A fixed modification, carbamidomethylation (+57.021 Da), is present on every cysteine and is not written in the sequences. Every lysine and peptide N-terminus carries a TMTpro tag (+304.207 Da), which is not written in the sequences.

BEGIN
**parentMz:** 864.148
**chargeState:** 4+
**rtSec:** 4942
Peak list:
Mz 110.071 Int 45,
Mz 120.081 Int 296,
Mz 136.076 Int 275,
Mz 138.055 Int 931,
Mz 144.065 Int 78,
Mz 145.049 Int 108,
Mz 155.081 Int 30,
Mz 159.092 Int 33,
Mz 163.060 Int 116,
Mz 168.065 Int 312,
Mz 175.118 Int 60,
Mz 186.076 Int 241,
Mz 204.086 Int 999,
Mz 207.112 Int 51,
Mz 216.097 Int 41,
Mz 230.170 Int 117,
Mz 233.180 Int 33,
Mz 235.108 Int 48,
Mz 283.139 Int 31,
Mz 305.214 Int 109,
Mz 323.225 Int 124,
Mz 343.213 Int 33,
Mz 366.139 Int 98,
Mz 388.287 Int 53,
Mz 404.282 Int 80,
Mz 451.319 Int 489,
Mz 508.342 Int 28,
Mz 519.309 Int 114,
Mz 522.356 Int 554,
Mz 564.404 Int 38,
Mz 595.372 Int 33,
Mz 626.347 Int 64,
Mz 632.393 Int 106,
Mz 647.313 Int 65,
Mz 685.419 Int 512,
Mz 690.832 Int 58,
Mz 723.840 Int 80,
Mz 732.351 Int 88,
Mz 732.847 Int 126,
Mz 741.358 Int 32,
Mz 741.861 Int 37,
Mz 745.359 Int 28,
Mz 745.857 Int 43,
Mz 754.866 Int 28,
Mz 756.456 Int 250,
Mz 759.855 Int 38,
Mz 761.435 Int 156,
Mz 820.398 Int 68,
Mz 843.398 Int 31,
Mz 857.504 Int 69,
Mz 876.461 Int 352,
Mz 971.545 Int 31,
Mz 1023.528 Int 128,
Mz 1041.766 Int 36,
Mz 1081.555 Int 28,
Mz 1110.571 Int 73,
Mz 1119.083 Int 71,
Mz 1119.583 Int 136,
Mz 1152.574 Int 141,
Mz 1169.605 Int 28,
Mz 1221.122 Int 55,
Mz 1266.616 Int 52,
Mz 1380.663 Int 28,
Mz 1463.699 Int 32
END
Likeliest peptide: no peptide assigned

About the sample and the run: The biological material was derived from Homo sapiens. The protease used was trypsin. Tandem mass spectra were obtained on Orbitrap Exploris 480 by means of HCD fragmentation.